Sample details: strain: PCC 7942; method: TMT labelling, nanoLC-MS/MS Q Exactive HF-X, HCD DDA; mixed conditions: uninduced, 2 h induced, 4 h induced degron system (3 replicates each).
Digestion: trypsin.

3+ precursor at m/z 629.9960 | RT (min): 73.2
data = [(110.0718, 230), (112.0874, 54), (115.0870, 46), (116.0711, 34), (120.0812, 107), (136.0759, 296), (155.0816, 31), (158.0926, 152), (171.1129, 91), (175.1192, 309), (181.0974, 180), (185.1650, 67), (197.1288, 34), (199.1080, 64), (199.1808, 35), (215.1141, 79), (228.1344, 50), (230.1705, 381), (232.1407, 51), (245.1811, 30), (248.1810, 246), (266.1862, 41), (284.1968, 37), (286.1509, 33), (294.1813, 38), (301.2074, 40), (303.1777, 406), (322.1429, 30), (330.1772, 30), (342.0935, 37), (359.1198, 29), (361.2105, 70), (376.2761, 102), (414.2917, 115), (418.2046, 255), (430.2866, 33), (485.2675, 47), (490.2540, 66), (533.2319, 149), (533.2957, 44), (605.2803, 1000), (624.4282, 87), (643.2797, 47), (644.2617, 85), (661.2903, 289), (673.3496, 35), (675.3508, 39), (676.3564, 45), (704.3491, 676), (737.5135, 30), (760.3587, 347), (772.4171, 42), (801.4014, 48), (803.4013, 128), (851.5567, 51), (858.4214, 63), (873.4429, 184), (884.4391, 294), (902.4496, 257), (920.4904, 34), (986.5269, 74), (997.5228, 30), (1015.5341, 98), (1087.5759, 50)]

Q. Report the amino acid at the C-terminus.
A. Arginine, symbol R.

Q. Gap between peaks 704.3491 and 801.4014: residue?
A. The residue matching the gap of 97.0523 is proline (P), residue mass 97.0528.

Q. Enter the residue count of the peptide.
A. 15 amino acid residues.

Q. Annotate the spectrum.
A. 175.1192 y1+ | 232.1407 y2+ | 303.1777 y3+ | 418.2046 y4+ | 533.2319 y5+ | 661.2903 y6+ | 760.3587 y7+ | 873.4429 y8+ | 986.5269 y9+ | 1087.5759 y10+ | 361.2105 b1+ | 490.2540 b2+ | 605.2803 b3+ | 704.3491 b4+ | 801.4014 b5+ | 902.4496 b6+ | 1015.5341 b7+ | 158.0926 y1-NH3+ | 215.1141 y2-NH3+ | 286.1509 y3-NH3+ | 643.2797 y6-H2O+ | 644.2617 y6-NH3+ | 322.1429 y6-H2O++ | 884.4391 b6-H2O+ | 997.5228 b7-H2O+ | 676.3564 a4+ | 171.1129 int. PT-CO | 181.0974 int. PT-H2O | 197.1288 int. VP | 199.1080 int. PT | 228.1344 int. VQ | 359.1198 int. QDD | 112.0874 imm(R-NH3) | 230.1705 intact tag

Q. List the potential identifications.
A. [TMT6plex]-MEDVPTLLVQDDAGR 0.99

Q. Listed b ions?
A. b1, b2, b3, b4, b5, b6 and b7.